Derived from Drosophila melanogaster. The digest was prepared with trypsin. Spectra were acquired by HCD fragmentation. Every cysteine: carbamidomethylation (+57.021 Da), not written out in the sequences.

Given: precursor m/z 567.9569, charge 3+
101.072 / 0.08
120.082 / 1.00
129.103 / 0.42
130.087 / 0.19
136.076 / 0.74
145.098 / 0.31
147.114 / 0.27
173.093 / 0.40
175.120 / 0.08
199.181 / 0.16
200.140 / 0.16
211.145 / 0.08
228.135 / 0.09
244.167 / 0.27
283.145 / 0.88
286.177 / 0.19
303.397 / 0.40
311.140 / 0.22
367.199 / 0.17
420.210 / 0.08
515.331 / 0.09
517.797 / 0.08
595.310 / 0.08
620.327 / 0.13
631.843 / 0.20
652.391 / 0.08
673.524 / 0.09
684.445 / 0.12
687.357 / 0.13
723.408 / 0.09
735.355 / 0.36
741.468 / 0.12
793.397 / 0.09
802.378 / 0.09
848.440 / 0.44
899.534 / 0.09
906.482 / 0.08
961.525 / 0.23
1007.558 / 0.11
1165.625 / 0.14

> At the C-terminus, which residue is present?
Lysine, i.e. K.

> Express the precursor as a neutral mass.
(m/z − 1.00728) × 3 = 1700.849 Da.

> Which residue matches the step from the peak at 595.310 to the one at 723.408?
Here the gap is 128.098, a match for lysine (K) with its residue mass of 128.095.

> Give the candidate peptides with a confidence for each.
1. FYEPSAGNIKLDGYK: 99%

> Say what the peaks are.
120.082 imm(F)
129.103 y1-H2O
130.087 y1-NH3
136.076 imm(Y)
147.114 y1
200.140 NI-CO internal
228.135 NI internal
283.145 a2
311.140 b2
367.199 y3
595.310 y5
631.843 y12 2+
687.357 y13-H2O 2+
723.408 y6
1007.558 y9
1165.625 y11